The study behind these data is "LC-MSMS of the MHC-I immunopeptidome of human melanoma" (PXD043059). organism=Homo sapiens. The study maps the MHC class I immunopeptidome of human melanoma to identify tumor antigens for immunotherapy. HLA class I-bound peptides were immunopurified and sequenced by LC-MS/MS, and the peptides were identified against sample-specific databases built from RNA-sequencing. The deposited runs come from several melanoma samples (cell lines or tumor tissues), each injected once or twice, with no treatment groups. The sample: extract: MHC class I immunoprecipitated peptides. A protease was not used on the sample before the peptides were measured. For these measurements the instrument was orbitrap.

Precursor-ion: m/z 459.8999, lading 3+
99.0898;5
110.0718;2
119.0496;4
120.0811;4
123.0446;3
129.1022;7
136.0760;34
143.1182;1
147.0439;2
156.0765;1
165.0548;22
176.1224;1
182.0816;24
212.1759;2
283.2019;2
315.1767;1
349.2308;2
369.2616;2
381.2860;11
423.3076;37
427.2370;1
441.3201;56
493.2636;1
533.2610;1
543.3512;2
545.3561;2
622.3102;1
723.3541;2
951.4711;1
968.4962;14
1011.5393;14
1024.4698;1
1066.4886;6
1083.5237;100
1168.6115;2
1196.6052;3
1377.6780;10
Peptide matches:
1. RYRYTLDDLY | 90%
Modified residues: none
Molecular formula: C63H92N16O19
Error: +3.9 ppm
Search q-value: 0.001
Order not shown by the fragments: R1-L6
Peak labels: [(182.08, "y1"), (427.24, "b6(2+)"), (968.50, "b7"), (1083.52, "b8"), (1196.61, "b9"), (622.31, "b4-NH3"), (723.35, "b5-NH3"), (951.47, "b7-NH3"), (1066.49, "b8-NH3"), (533.26, "b8-H2O(2+)"), (1168.61, "a9"), (1377.68, "parent"), (136.08, "imm(Y)")]